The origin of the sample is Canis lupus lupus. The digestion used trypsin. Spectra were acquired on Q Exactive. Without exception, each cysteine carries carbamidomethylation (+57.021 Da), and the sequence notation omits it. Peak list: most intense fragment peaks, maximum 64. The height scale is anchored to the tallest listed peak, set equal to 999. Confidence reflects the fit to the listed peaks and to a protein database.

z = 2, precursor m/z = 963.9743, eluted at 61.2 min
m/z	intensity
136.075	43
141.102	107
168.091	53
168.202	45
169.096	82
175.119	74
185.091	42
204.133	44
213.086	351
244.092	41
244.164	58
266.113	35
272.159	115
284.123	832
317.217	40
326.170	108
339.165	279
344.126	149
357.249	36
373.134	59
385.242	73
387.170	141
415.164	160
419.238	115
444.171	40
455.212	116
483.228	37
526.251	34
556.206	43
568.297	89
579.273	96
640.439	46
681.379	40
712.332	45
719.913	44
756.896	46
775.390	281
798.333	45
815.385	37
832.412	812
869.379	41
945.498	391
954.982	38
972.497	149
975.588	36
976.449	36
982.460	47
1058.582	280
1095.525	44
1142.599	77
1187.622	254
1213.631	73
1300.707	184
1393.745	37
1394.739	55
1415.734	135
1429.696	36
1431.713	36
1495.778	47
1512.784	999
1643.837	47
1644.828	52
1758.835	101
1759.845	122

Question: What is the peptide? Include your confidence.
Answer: {"APDMPDLELLGPVCPFR": "99%"}

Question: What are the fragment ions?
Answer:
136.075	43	none
141.102	107	a2+
168.091	53	none
168.202	45	none
169.096	82	b2+
175.119	74	y1+
185.091	42	PD-CO internal
204.133	44	none
213.086	351	PD internal
244.092	41	none
244.164	58	none
266.113	35	b3-H2O+
272.159	115	none
284.123	832	b3+
317.217	40	none
326.170	108	PDL internal
339.165	279	none
344.126	149	PDM internal
357.249	36	none
373.134	59	none
385.242	73	none
387.170	141	a4+
415.164	160	b4+
419.238	115	y3+
444.171	40	none
455.212	116	PDLE internal
483.228	37	none
526.251	34	none
556.206	43	PDMPD internal
568.297	89	PDLEL internal
579.273	96	y4+
640.439	46	none
681.379	40	PDLELL internal
712.332	45	none
719.913	44	none
756.896	46	y13++
775.390	281	y6+
798.333	45	none
815.385	37	y7-NH3+
832.412	812	y7+
869.379	41	b8+
945.498	391	y8+
954.982	38	none
972.497	149	none
975.588	36	none
976.449	36	none
982.460	47	b9+
1058.582	280	y9+
1095.525	44	none
1142.599	77	none
1187.622	254	y10+
1213.631	73	none
1300.707	184	y11+
1393.745	37	none
1394.739	55	none
1415.734	135	y12+
1429.696	36	none
1431.713	36	none
1495.778	47	none
1512.784	999	y13+
1643.837	47	y14+
1644.828	52	y14+ 13C
1758.835	101	y15+
1759.845	122	y15+ 13C